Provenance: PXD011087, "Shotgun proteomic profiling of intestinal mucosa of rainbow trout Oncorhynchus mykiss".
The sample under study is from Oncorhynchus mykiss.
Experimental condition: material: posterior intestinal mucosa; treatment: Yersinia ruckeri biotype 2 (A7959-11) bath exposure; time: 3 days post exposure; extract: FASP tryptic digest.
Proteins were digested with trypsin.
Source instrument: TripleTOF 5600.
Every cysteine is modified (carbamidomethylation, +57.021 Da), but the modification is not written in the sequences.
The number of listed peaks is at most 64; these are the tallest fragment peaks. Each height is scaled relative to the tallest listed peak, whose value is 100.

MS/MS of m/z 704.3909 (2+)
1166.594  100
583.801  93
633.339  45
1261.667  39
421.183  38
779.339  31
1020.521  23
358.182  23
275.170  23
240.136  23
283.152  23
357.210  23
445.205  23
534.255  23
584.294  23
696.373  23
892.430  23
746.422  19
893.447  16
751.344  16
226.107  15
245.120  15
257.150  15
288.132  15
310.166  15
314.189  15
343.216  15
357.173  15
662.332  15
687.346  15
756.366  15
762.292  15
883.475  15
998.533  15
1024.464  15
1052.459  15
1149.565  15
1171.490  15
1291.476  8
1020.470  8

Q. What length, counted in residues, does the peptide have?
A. The peptide has 12 residues.

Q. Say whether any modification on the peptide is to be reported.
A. None to report.

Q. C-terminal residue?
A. K (lysine).

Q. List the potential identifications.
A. KLPADHIMNIQK
Confidence: high, 99%

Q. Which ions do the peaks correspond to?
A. 275.17 y2; 421.18 PADH internal; 583.80 y10 2+; 633.34 y5; 746.42 y6; 883.48 y7; 1020.52 b9; 1149.57 y10-NH3; 1166.59 y10; 1261.67 b11

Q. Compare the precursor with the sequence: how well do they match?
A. Error in ppm: -2.2 (calculated m/z 704.3925).

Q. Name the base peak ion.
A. The peak at m/z 1166.594 is assigned to y10, which represents the last 10 residues (PADHIMNIQK), charge 1+.

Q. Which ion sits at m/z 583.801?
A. m/z 583.801: y10 2+, the last 10 residues (PADHIMNIQK), charge 2+.

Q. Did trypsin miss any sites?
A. Missed sites: 1, after K1.